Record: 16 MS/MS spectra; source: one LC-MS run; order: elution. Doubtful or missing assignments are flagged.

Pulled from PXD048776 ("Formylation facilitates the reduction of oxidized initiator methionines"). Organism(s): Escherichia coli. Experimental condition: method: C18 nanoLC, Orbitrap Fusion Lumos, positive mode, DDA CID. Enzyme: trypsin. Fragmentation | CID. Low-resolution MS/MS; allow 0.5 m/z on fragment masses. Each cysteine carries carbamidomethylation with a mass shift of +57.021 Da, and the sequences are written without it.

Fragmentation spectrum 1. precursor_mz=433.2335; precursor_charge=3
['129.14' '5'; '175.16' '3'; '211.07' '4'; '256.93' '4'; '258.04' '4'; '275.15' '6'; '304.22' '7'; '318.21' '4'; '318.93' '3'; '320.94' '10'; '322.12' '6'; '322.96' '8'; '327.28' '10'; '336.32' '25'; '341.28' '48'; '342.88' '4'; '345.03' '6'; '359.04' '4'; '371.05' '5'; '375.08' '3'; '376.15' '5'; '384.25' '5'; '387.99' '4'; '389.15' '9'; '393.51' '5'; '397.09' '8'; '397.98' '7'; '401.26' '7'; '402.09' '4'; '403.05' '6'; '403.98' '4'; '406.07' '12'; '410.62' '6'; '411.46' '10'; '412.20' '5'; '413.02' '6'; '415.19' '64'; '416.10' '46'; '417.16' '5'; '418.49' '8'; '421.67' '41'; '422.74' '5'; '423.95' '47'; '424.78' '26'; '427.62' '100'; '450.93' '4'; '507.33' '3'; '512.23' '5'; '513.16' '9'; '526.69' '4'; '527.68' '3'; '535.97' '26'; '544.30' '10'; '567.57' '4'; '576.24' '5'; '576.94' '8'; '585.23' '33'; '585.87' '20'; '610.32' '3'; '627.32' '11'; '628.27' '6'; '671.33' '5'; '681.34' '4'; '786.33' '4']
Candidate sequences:
1) KVGVQN(deam)GTTHQK: 0.98
Species: Escherichia coli
Ions assigned: precursor-H2O+++ = 427.62; y11++ = 585.23; y10++ = 535.97; y6++ = 336.32; b6 = 627.32; y6-H2O++ = 327.28; y4 = 513.16; y2 = 275.15; b6 iso1 = 628.27; y6 = 671.33; y3 = 412.20; y7 = 786.33; y9++ = 507.33

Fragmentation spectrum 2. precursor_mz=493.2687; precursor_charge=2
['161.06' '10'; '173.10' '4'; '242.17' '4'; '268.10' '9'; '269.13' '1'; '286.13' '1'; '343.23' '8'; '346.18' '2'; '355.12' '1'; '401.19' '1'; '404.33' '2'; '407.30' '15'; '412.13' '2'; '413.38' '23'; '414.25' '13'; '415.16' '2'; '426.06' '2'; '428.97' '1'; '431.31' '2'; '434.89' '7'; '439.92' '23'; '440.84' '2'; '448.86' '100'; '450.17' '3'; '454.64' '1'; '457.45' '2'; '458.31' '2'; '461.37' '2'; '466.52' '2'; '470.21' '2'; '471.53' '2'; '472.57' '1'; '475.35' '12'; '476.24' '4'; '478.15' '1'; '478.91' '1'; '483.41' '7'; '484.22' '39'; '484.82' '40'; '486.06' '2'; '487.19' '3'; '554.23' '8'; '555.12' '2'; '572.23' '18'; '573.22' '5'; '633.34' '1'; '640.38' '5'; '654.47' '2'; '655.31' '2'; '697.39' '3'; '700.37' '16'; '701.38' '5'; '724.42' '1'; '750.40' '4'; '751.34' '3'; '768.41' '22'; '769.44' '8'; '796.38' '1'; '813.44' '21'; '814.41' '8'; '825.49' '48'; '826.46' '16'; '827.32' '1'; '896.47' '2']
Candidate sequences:
1) ATLKPEGQAA: 0.99
Species: Escherichia coli
Ions assigned: b9++ or y9-H2O++ = 448.86; b8 = 825.49; precursor-H2O++ = 484.22; b8++ = 413.38; b9-H2O++ = 439.92; y8 = 813.44; y6 = 572.23; y7 = 700.37; b8 iso1 = 826.46; y8++ = 407.30; b4 = 414.25; y5 = 475.35; y2 = 161.06; b3-H2O = 268.10; y6-H2O = 554.23; y8 iso1 = 814.41; a5 = 483.41; y6 iso1 = 573.22; b6 = 640.38; y7 iso1 = 701.38; b2 = 173.10; y5 iso1 = 476.24; b7 = 697.39; y6-H2O iso1 = 555.12; b4 iso1 = 415.16; y4 = 346.18

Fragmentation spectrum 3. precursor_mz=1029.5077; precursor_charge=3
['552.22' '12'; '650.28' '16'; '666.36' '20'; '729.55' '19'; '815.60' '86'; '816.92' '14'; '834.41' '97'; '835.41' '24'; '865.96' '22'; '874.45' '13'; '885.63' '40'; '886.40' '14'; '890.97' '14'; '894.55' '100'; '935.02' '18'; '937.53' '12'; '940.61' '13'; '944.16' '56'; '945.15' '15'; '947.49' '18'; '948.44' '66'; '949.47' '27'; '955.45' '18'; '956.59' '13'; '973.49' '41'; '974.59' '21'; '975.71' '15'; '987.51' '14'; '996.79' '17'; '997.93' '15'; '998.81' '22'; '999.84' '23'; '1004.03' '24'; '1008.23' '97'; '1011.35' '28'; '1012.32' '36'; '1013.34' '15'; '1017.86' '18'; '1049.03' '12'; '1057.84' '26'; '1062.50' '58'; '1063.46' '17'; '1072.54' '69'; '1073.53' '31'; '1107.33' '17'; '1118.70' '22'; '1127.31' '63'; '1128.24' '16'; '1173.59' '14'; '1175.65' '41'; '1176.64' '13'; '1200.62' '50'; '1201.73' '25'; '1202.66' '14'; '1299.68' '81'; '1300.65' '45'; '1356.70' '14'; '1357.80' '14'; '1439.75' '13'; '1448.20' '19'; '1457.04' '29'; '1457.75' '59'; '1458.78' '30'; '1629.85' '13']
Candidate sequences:
1) IAIM(ox)QN(deam)GEVVQVGTPDEILNNPANDYVR: 0.40
2) IAIM(ox)QN(deam)GEVVQVGTPDEIINNPANDYVR: 0.40
I/L variants: identical fragment masses.
Ions assigned (best match): y16++ = 894.55; y7 = 834.41; y18++ = 1008.23; y14++ = 815.60; b12 = 1299.68; b10 = 1072.54; y8 = 948.44; b21++ = 1127.31; b14 = 1457.75; y9 = 1062.50; y17++ = 944.16; b11 = 1200.62; b12 iso1 = 1300.65; y10 or b22++ = 1175.65; b9 = 973.49; b10 iso1 = 1073.53; b14 iso1 = 1458.78; b27++ = 1457.04; y8 iso1 = 949.47; y19++ = 1057.84; b11 iso1 = 1201.73; b19-H2O++ = 1004.03; y15++ = 865.96; b9 iso1 = 974.59; y5 = 666.36; b14++ = 729.55; b9-H2O = 955.45; b18-H2O++ = 947.49; y17-H2O++ = 935.02; y20++ = 1107.33; y9 iso1 = 1063.46; b13 = 1356.70; b17-H2O++ = 890.97; b13 iso1 = 1357.80; b8 = 874.45; y14 = 1629.85; b14-H2O = 1439.75; y4 = 552.22

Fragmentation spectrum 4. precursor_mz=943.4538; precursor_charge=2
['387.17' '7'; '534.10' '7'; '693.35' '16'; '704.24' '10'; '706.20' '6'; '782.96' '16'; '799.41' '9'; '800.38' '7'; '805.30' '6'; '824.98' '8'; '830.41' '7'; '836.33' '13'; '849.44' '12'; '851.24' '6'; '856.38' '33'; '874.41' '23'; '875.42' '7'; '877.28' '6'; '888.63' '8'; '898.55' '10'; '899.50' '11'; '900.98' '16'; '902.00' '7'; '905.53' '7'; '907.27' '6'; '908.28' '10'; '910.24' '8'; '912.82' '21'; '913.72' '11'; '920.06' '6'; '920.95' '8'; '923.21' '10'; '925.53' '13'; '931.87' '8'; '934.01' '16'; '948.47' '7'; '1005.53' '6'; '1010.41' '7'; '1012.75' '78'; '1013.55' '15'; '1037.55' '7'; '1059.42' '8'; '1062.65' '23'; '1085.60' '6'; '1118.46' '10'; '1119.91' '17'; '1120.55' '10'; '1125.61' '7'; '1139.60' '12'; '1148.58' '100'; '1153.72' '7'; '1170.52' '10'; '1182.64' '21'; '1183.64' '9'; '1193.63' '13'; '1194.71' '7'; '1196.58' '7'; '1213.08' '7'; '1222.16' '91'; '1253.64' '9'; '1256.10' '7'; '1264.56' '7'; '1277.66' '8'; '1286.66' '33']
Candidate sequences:
1) GVEM(ox)EAAGIYGVAAEFGAK: 0.90
Species: Escherichia coli
Ions assigned: y10 = 1012.75; b9-H2O = 856.38; b9 = 874.41; y12 = 1182.64; y7 = 693.35; b12 = 1193.63; y9 = 849.44; b7 = 704.24; y12 iso1 = 1183.64; y13 = 1253.64; b13 = 1264.56; b12 iso1 = 1194.71; b9 iso1 = 875.42; y11 = 1125.61; b10 = 1037.55

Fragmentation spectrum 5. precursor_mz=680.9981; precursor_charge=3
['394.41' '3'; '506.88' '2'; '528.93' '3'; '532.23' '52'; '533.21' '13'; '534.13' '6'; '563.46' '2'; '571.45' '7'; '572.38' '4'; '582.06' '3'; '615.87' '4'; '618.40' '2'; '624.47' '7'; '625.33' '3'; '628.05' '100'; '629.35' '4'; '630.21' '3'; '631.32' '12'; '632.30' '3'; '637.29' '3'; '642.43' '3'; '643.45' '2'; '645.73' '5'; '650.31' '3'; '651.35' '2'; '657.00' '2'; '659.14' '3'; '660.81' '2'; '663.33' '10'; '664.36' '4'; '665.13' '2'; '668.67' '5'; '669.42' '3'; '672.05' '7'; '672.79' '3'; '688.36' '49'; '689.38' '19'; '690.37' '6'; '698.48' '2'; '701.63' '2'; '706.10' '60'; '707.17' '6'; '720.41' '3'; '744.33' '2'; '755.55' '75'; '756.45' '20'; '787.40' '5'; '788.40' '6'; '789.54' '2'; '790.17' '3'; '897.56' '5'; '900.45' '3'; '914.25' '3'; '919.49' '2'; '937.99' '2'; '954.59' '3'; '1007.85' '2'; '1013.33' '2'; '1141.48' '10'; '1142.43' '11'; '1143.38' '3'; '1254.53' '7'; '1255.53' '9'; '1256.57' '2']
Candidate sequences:
1) M(diox)VADMGFDIEIVGVPIM(ox)R: 0.25
2) MVADM(diox)GFDIEIVGVPIM(ox)R: 0.15
Same sequence; the site is what is uncertain.
Ions assigned (best match): b11++ = 628.05; b14++ = 755.55; b13++ = 706.10; y4 = 532.23; y6 = 688.36; y6 iso1 = 689.38; y4 iso1 = 533.21; y5 = 631.32; y10 = 1142.43; b10 = 1141.48; b11 = 1254.53; y7 = 787.40; y11++ = 629.35; y5 iso1 = 632.30; b6 = 637.29; y8 = 900.45; y10 iso1 = 1143.38

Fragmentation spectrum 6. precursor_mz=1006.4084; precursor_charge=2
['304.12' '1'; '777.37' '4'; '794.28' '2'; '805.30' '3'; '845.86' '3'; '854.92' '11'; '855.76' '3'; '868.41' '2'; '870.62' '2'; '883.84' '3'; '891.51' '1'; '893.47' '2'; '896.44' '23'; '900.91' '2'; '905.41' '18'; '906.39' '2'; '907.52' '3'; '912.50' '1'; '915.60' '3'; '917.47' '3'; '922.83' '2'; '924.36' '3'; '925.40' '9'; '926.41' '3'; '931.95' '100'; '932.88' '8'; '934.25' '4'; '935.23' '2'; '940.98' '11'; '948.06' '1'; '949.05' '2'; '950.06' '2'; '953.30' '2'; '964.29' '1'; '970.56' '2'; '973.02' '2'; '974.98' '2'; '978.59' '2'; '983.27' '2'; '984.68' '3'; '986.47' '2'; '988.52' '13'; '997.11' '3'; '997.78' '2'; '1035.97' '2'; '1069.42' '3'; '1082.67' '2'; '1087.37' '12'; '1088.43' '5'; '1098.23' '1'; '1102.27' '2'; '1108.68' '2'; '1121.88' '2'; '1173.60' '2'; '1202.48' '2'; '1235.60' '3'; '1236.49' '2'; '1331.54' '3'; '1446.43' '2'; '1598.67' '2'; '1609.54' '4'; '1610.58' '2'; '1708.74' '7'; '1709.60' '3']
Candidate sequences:
1) AAGDDEAM(ox)FYDEDYVTAL: 0.90
Species: Escherichia coli
Ions assigned: a9 = 896.44; b10 = 1087.37; y8 = 925.40; b15 = 1708.74; b14 = 1609.54; b8 = 777.37; b15 iso1 = 1709.60; b9 = 924.36; y10 = 1235.60; y8 iso1 = 926.41; y8-H2O = 907.52; b10-H2O = 1069.42; b12 = 1331.54; b11 = 1202.48; y10 iso1 = 1236.49; b14 iso1 = 1610.58

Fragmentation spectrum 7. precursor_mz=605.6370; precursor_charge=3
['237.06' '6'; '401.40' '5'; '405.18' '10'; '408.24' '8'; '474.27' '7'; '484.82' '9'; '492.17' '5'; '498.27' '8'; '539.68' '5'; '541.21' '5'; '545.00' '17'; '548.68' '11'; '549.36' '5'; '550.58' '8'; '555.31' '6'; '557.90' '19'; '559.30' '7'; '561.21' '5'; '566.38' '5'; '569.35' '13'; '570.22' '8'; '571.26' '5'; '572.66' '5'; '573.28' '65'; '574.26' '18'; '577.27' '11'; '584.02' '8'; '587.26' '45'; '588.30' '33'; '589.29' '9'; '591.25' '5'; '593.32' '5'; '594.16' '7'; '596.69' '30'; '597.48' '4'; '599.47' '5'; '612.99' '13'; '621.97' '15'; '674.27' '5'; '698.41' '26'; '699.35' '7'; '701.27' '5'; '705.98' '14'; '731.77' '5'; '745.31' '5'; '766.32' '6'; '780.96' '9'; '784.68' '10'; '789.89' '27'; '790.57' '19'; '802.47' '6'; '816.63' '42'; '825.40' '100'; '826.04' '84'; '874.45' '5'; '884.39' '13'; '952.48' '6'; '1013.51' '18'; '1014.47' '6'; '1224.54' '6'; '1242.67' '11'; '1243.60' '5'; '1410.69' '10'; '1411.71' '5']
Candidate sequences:
1) LAAIEAEWETQPAPAAF: 0.99
Species: Escherichia coli
Ions assigned: b16++ = 825.40; y6 = 573.28; b16-H2O++ = 816.63; b15++ = 789.89; b7 = 698.41; b10++ = 557.90; y6 iso1 = 574.26; b9 = 1013.51; b11++ = 621.97; b13++ = 705.98; b6 = 569.35; b8 = 884.39; b11-H2O++ = 612.99; b10-H2O++ = 548.68; b11 = 1242.67; b13 = 1410.69; y4 = 405.18; b15-H2O++ = 780.96; b5 = 498.27; b7 iso1 = 699.35; y2 = 237.06; b9 iso1 = 1014.47; y8 = 802.47; b11-H2O = 1224.54; y6-H2O = 555.31; b11 iso1 = 1243.60; b13 iso1 = 1411.71; y7 = 701.27

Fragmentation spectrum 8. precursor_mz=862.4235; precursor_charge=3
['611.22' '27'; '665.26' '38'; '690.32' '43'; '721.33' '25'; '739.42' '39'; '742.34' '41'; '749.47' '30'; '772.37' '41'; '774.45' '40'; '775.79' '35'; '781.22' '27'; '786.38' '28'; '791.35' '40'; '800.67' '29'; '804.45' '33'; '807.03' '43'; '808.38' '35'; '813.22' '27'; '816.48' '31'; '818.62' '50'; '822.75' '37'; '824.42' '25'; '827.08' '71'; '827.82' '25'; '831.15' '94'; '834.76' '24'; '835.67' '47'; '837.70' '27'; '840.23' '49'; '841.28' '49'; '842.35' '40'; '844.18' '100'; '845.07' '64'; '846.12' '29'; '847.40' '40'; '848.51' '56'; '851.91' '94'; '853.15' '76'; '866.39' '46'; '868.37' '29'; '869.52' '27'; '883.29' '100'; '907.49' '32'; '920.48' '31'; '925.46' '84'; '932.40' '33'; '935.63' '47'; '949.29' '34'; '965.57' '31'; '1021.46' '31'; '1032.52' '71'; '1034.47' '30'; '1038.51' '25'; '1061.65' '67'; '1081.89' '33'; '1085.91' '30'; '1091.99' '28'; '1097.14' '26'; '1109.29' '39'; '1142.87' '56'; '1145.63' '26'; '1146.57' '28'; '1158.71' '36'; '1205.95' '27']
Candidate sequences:
1) VALEENNIPFEYQLGEGAFYGPK: 0.90
Species: Escherichia coli
Ions assigned: y15++ = 851.91; b14++ = 831.15; y9 = 925.46; b19++ = 1061.65; b13++ = 774.45; y7 = 739.42; y12++ = 665.26; y17++ = 965.57; y8 = 868.37; y5 = 611.22; y10 = 1038.51

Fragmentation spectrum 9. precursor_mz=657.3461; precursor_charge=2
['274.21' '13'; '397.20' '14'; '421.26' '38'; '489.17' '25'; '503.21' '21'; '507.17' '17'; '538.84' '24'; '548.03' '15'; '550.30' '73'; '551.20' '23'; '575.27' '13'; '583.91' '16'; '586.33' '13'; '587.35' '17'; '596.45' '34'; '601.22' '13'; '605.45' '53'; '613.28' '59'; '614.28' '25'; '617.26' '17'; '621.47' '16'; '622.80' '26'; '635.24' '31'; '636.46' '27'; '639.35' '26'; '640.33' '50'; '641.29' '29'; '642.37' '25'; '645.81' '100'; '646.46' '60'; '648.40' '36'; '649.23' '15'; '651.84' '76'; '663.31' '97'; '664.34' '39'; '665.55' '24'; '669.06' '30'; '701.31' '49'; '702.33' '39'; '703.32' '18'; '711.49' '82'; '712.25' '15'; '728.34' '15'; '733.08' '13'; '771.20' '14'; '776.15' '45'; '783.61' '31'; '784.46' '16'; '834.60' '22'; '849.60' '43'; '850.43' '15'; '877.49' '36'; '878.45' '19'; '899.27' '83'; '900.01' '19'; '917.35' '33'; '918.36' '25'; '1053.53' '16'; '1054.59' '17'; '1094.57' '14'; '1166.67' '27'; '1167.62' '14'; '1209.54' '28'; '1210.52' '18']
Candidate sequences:
1) GIILSEDPLDIE: 0.80
Ions assigned: b6 = 613.28; y6 = 701.31; precursor-H2O++ = 648.40; y8 = 917.35; b11 = 1166.67; y8 iso1 = 918.36; y4 = 489.17; b6 iso1 = 614.28; b10 = 1053.53; b7 = 728.34; b11 iso1 = 1167.62; b4 = 397.20; y5 = 586.33

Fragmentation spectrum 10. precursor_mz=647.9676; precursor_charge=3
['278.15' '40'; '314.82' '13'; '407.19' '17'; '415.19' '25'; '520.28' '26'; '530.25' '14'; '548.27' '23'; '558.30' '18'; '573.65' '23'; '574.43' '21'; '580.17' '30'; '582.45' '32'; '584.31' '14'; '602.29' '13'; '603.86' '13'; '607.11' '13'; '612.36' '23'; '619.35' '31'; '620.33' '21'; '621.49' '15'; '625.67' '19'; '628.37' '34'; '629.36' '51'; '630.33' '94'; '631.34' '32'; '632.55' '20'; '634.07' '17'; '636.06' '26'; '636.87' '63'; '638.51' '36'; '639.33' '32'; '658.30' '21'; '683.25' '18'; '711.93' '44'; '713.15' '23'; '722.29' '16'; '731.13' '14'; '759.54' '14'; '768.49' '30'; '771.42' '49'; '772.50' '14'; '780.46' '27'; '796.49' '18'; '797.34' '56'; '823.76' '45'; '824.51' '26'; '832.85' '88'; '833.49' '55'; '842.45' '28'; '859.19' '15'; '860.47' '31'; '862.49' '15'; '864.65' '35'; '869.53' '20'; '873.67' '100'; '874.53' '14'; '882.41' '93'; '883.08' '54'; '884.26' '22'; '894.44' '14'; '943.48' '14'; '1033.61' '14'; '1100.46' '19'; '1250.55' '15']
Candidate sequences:
1) GFPIDQLATDSNYLEVC: 0.99
Species: Escherichia coli
Ions assigned: b16-H2O++ = 873.67; b12++ = 630.33; b16++ = 882.41; b15++ = 832.85; y6 = 797.34; b7 = 771.42; b13++ = 711.93; y2 = 278.15; b14++ = 768.49; b8 = 842.45; y4 = 520.28; b4 = 415.19; b11++ = 573.65; b6 = 658.30; y9 = 1100.46; y5 = 683.25; y3 = 407.19; b7 iso1 = 772.50; b9 = 943.48; b14-H2O++ = 759.54; b5 = 530.25

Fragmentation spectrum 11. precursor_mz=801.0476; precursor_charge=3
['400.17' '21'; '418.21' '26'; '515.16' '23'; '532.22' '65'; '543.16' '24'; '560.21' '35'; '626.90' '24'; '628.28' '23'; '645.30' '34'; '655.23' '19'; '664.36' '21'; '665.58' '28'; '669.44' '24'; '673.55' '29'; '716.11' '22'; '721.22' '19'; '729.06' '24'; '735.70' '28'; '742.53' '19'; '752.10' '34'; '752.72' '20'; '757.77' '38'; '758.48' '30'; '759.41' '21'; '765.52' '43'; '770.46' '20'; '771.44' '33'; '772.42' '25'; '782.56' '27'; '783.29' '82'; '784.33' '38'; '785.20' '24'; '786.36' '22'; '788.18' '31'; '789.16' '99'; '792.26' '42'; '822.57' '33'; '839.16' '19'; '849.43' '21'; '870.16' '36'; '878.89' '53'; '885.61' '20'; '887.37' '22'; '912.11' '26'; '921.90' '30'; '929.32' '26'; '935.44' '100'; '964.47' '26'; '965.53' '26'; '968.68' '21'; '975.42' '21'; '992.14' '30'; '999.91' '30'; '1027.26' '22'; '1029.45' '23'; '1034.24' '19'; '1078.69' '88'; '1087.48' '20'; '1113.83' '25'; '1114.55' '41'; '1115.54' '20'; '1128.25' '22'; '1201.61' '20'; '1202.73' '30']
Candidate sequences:
1) GAPQDAEQM(ox)GISLAEELLNN(deam)GAR: 0.80
Ions assigned: b18++ = 935.44; b21++ = 1078.69; y5 = 532.22; b17++ = 878.89; b15++ = 757.77; b17-H2O++ = 870.16; y6 = 645.30; b16++ = 822.57; y7 = 758.48; y4 = 418.21; b7 = 669.44; y6-NH3 = 628.28; y5-NH3 = 515.16; y8 = 887.37; y4-H2O = 400.17; b12 = 1201.61; y10 = 1087.48

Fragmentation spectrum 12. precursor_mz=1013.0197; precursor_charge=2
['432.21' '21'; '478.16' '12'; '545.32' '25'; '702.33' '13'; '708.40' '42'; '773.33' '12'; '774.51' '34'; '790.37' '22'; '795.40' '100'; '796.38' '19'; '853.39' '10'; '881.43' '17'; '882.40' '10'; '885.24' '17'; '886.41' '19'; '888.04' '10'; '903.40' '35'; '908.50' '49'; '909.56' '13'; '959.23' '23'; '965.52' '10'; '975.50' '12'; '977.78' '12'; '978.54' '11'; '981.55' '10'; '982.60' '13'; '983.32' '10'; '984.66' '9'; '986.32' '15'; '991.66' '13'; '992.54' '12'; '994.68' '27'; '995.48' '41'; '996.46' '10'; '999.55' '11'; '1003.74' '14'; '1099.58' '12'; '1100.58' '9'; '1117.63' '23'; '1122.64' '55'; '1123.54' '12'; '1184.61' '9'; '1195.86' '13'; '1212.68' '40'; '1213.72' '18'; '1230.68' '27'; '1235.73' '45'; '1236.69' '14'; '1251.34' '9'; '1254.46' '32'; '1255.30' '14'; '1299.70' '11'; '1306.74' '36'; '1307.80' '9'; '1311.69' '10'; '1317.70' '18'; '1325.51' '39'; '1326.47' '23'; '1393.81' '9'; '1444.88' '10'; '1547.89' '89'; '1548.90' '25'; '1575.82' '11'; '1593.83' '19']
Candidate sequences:
1) SM(diox)LNPGSALLTLSYLGAER: 0.85
Species: Escherichia coli
Ions assigned: y7 = 795.40; y15 = 1547.89; y10 = 1122.64; y8 = 908.50; y11 = 1235.73; y6 = 708.40; b12-H2O = 1212.68; y12 = 1306.74; b9 = 903.40; y15++ = 774.51; b12 = 1230.68; y5 = 545.32; y15 iso1 = 1548.90; b11 = 1117.63; b8 = 790.37; y4 = 432.21; b9-NH3 = 886.41; y7 iso1 = 796.38; b15 = 1593.83; b12-H2O iso1 = 1213.72; b13 = 1317.70; y11 iso1 = 1236.69; b7-NH3 = 702.33; y8 iso1 = 909.56; b4 = 478.16; b11-H2O = 1099.58; y10 iso1 = 1123.54; b8-NH3 = 773.33; b10-NH3 = 999.55; b15-H2O = 1575.82; b13-H2O = 1299.70; y17++ = 888.04; y13 = 1393.81; y12 iso1 = 1307.80

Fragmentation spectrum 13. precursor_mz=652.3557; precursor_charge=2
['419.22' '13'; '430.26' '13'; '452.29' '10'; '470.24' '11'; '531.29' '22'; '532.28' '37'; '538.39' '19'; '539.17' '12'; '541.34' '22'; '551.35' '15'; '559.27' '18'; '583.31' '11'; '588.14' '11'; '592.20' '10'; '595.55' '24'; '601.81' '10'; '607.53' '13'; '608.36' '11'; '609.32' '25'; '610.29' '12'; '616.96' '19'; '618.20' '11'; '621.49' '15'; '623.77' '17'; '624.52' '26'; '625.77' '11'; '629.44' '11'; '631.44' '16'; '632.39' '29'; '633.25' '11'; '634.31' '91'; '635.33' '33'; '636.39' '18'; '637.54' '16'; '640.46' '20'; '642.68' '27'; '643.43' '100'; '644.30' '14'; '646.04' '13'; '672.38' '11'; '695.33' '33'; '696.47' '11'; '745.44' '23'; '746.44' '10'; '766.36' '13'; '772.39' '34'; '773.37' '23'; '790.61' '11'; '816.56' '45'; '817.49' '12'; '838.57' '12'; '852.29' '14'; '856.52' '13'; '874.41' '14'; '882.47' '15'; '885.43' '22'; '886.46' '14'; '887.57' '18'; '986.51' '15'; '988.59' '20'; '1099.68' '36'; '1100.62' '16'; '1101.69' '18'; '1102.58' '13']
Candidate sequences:
1) AVPAQAAYLTLW: 0.99
Species: Escherichia coli
Ions assigned: precursor-H2O++ = 643.43; y4 = 532.28; b11 = 1099.68; b8 = 772.39; y5 = 695.33; b7 = 609.32; b9 = 885.43; b11 iso1 = 1100.62; b10 = 986.51; b9 iso1 = 886.46; y6 = 766.36; y3 = 419.22; b7 iso1 = 610.29; y5 iso1 = 696.47

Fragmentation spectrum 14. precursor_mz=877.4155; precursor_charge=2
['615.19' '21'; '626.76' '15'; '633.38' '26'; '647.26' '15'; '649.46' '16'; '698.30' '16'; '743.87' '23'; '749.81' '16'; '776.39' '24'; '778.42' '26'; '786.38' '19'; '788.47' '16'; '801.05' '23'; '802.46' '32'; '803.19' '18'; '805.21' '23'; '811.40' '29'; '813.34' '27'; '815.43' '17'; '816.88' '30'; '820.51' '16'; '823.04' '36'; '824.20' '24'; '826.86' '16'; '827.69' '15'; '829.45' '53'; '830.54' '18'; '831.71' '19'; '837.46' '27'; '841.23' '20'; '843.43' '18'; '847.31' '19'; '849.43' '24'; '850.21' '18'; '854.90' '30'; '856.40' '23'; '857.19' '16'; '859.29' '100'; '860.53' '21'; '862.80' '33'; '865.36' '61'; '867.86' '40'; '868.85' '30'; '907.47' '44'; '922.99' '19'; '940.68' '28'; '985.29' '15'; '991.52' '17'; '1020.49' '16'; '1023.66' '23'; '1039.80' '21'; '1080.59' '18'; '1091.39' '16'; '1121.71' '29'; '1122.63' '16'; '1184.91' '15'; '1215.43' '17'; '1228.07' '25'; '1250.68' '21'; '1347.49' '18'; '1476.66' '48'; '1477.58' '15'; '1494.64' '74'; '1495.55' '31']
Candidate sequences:
1) ECTLETLEEM(ox)LEKL: 0.99
Species: Escherichia coli
Ions assigned: b12 = 1494.64; b7-H2O = 829.45; b12-H2O = 1476.66; y7 = 907.47; b12 iso1 = 1495.55; y9 = 1121.71; b5 = 633.38; y6 = 778.42; y10 = 1250.68; b5-H2O = 615.19; b7 = 847.31; b7-H2O iso1 = 830.54; y5 = 649.46; y9 iso1 = 1122.63; y8 = 1020.49; b12-H2O iso1 = 1477.58

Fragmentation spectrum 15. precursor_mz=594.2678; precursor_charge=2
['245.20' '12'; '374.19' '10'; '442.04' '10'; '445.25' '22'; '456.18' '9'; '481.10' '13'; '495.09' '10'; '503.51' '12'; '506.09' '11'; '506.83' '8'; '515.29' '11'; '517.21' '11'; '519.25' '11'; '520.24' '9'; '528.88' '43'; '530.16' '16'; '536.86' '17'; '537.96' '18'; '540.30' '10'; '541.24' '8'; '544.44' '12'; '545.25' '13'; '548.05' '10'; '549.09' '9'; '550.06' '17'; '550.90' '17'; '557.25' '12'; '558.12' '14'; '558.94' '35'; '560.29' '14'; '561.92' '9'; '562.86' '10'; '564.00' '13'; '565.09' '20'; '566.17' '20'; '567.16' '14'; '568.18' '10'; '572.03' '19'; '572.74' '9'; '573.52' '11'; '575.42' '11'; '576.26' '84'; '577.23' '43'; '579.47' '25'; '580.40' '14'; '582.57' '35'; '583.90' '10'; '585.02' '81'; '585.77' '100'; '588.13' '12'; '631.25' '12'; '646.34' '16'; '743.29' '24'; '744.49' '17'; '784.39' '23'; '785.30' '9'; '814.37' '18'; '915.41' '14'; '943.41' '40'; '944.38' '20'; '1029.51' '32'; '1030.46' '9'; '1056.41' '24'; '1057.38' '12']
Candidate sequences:
1) GFEM(ox)DFAELL: 0.99
Ions assigned: precursor-H2O++ = 585.02; b8 = 943.41; b6 = 743.29; b9 = 1056.41; y4 = 445.25; b8 iso1 = 944.38; b7 = 814.37; b4 = 481.10; y2 = 245.20; b9 iso1 = 1057.38; y3 = 374.19

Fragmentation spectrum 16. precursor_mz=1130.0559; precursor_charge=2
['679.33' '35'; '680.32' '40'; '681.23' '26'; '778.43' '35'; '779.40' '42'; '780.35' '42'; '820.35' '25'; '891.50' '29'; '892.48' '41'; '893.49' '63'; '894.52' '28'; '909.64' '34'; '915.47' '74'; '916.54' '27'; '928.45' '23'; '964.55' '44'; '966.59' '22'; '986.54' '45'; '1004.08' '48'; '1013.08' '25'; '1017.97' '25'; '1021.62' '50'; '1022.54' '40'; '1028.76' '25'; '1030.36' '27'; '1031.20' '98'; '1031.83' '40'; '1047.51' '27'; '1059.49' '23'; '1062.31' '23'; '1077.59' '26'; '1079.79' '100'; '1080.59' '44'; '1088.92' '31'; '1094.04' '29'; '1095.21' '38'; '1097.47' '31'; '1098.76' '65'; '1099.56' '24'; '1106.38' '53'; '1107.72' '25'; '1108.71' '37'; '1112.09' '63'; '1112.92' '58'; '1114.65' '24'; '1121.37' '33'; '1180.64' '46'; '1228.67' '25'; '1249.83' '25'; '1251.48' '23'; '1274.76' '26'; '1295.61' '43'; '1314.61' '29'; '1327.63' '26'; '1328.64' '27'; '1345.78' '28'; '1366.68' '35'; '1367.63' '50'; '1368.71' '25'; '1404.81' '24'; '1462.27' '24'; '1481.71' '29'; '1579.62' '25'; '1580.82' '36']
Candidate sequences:
1) TPPGAGDEIQLTDAIDM(diox)LIEK: 0.35
Ions assigned: y20++ = 1079.79; y19++ = 1031.20; y7 = 893.49; y10 = 1180.64; y8 = 964.55; b13 = 1295.61; b14 = 1366.68; precursor-H2O++ = 1121.37; y7 iso1 = 894.52; b9-H2O = 820.35; b10 = 966.59